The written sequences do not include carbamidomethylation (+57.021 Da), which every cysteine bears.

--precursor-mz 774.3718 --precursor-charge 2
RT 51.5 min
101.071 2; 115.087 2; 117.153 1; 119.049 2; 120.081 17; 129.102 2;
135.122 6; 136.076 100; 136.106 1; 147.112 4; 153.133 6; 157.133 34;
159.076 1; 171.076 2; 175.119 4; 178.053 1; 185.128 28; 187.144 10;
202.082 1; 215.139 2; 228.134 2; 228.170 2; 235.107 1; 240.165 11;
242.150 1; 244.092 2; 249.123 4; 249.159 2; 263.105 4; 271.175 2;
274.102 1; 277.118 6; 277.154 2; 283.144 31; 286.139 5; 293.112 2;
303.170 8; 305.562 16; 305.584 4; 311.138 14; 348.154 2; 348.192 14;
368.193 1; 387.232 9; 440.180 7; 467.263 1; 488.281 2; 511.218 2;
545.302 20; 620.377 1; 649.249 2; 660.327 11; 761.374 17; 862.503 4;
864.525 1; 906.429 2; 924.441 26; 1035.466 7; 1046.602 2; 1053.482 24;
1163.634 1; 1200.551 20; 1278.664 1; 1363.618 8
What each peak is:
153.133: y1 +K[Label:13C(6)]
240.165: y2 +S
387.232: y3 +F
488.281: y4 +T
545.302: y5 +G
660.327: y6 +D
761.374: y7 +T
924.441: y8 +Y
1053.482: y9 +E
1200.551: y10 +F
1363.618: y11 +Y
185.128: b2 +AL
348.192: b3 +Y
135.122: y1-H2O
136.106: y1-NH3
906.429: y8-H2O
1035.466: y9-H2O
157.133: a2
159.076: internal-GT
235.107: internal-FS
249.123: internal-TF
249.159: internal-LY-CO
274.102: internal-TDG
277.118: internal-FE
277.154: internal-LY
283.144: internal-YF-CO
293.112: internal-EY
311.138: internal-YF
440.180: internal-YFE
120.081: F immonium
136.076: Y immonium
First choice: ALYFEYTDGTFSK[Label:13C(6)] (prob. 0.99)
Mods: a heavy SILAC label on K13
Calculated mass: 1546.7287 Da
Error: +0.2 ppm
Share of listed intensity explained: 82%
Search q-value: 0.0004
Neutral mass: 1546.729 Da

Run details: Sample: Mus musculus. Sample conditions: treatment: pulsed SILAC heavy lysine diet. The digestion used trypsin. Fragmented using HCD.